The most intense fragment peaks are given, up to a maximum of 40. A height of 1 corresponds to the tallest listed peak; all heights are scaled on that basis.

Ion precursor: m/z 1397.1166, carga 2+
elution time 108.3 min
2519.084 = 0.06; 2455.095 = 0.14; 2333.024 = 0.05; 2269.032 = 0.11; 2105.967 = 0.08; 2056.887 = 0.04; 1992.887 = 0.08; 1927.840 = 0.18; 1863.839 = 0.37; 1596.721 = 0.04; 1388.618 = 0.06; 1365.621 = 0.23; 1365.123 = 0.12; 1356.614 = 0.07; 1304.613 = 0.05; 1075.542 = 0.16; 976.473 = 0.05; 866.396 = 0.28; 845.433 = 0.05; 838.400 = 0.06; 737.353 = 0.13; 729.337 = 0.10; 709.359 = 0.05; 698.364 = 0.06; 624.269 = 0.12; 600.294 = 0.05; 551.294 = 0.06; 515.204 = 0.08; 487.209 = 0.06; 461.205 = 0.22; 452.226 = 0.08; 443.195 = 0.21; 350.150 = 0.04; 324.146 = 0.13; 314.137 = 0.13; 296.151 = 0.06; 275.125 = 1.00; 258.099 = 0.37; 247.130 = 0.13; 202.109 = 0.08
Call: not identified

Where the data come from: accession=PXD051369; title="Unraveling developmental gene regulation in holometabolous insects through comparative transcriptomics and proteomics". Sampled organism(s): Bombyx mori. Conditions of this sample: material: whole animal; time: egg, freshly laid (white); stage: egg. For digestion, trypsin was used. MS2 spectra: HCD, acquired on Orbitrap Exploris 480.